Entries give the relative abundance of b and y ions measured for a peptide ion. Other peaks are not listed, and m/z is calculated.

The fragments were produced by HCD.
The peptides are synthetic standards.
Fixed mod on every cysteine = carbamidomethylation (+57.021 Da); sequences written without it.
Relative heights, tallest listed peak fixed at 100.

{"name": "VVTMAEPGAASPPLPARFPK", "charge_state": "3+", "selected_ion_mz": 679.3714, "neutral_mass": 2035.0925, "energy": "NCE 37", "mz": [147.113, 199.144, 244.166, 300.192, 358.216, 391.234, 414.758, 463.285, 502.269, 511.811, 547.335, 555.327, 590.846, 618.372, 626.364, 631.312, 654.875, 703.401, 715.425, 803.441, 828.509, 919.485, 925.562, 1022.615, 1109.647, 1180.684, 1251.721, 1308.742, 1405.795, 1534.838], "intensity": [5, 40, 10, 21, 6, 3, 2, 5, 2, 52, 3, 5, 1, 2, 2, 2, 3, 29, 57, 2, 6, 2, 45, 100, 34, 16, 3, 6, 24, 1], "ann": ["y1", "b2", "y2", "b3", "y6(2+)", "y3", "y7(2+)", "y8(2+)", "b5", "y9(2+)", "y4", "y10(2+)", "y11(2+)", "y5", "y12(2+)", "b6", "y13(2+)", "y14(2+)", "y6", "y16(2+)", "y7", "y18(2+)", "y8", "y9", "y10", "y11", "y12", "y13", "y14", "y15"]}

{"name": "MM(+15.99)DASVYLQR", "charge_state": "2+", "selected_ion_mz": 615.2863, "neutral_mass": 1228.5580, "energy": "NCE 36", "mz": [175.119, 279.083, 303.178, 394.110, 416.262, 465.147, 579.325, 678.393, 765.425, 836.462, 951.489, 1098.525], "intensity": [21, 15, 9, 23, 14, 1, 39, 21, 62, 49, 100, 4], "ann": ["y1", "b2", "y2", "b3", "y3", "b4", "y4", "y5", "y6", "y7", "y8", "y9"]}

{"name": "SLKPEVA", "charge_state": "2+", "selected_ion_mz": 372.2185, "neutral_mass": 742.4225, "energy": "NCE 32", "mz": [189.123, 201.123, 278.160, 329.218, 415.219, 426.271, 543.314, 555.314, 654.382], "intensity": [23, 30, 4, 18, 30, 38, 49, 100, 15], "ann": ["y2", "b2", "b5(2+)", "b3", "y4", "b4", "y5", "b5", "b6"]}

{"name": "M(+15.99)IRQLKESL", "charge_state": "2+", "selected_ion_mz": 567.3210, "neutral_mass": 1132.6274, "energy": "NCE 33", "mz": [132.102, 219.134, 261.127, 273.147, 348.177, 393.736, 437.261, 458.258, 476.271, 493.803, 501.774, 545.286, 589.356, 658.370, 786.465, 873.515, 915.508], "intensity": [29, 49, 2, 4, 6, 12, 4, 100, 16, 3, 58, 20, 2, 86, 56, 10, 26], "ann": ["y1", "y2", "b2", "b4(2+)", "y3", "b6(2+)", "y7(2+)", "b7(2+)", "y4", "y8(2+)", "b8(2+)", "b4", "y5", "b5", "b6", "y7", "b7"]}

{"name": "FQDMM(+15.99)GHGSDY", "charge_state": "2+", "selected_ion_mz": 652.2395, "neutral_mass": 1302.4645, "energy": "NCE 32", "mz": [182.081, 276.134, 297.108, 318.125, 384.140, 391.161, 432.162, 441.162, 457.163, 522.202, 561.703, 578.221, 635.242, 669.237, 782.277, 863.317, 913.318, 920.339, 1028.345, 1122.398, 1156.403], "intensity": [48, 93, 30, 2, 2, 58, 3, 7, 1, 2, 3, 63, 78, 5, 30, 6, 36, 2, 100, 6, 7], "ann": ["y1", "b2", "y2", "y6(2+)", "y3", "b3", "b7(2+)", "y4", "y8(2+)", "b4", "b10(2+)", "y5", "y6", "b5", "y7", "b7", "y8", "b8", "y9", "b10", "y10"]}

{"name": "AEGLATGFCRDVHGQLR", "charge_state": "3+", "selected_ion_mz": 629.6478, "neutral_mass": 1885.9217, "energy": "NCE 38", "mz": [175.119, 201.087, 258.108, 288.203, 305.675, 355.209, 371.193, 416.262, 473.283, 490.773, 570.788, 610.342, 644.322, 672.833, 709.410, 723.357, 736.341, 758.875, 815.418, 824.437, 843.928, 908.450, 1178.526], "intensity": [39, 68, 72, 6, 11, 4, 5, 4, 36, 4, 7, 25, 8, 43, 32, 62, 2, 100, 16, 19, 84, 9, 2], "ann": ["y1", "b2", "b3", "y2", "y5(2+)", "y6(2+)", "b4", "y3", "y4", "y8(2+)", "y9(2+)", "y5", "y10(2+)", "y11(2+)", "y6", "y12(2+)", "b14(2+)", "y13(2+)", "y14(2+)", "y7", "y15(2+)", "y16(2+)", "b11"]}

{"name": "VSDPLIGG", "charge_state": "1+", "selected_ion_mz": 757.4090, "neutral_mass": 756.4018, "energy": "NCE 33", "mz": [246.145, 302.135, 399.187, 456.282, 512.271, 625.356, 682.377], "intensity": [16, 28, 56, 54, 100, 65, 9], "ann": ["y3", "b3", "b4", "y5", "b5", "b6", "b7"]}

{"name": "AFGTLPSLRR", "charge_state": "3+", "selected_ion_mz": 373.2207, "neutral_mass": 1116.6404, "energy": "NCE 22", "mz": [219.113, 314.698, 371.240, 421.764, 450.275, 523.809, 628.389], "intensity": [5, 4, 2, 4, 100, 12, 1], "ann": ["b2", "y5(2+)", "y6(2+)", "y7(2+)", "y8(2+)", "y9(2+)", "y5"]}